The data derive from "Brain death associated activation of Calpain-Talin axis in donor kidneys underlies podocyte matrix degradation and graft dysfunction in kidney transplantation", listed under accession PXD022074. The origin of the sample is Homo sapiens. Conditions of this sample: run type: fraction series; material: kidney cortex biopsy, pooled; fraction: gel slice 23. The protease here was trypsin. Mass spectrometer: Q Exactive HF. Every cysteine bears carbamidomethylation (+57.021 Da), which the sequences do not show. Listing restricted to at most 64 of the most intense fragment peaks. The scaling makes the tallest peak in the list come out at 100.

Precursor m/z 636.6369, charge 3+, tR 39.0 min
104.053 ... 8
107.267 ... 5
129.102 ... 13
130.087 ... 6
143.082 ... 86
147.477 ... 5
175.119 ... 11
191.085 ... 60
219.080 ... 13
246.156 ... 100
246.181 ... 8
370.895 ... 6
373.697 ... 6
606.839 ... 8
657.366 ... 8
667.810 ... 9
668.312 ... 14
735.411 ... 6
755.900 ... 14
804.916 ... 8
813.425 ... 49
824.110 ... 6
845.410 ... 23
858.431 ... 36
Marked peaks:
* 175.119 = y(1)+ +R
* 246.156 = y(2)+ +A
* 858.431 = y(8)+
* 606.839 = y(11)++ +VRV
* 657.366 = y(12)++ +T
* 845.410 = y(15)++ +DNM[+15.9949]
* 219.080 = b(2)+ +SM
* 191.085 = a(2)+
* 104.053 = imm(M)
Putative peptide: SMDNM[+15.9949]TVRVPETVADAR [90%]
Mods: oxidation on M5; Formula: C76H130N24O29S2; Theoretical neutral mass: 1906.8877 Da; Precursor error: +0.6 ppm; Share of listed intensity explained: 52%; Bonds covered: 6 of 16; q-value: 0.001; Source protein: Adrenodoxin, mitochondrial (FDX1, P10109); Position in protein: 159-175; Organism: Homo sapiens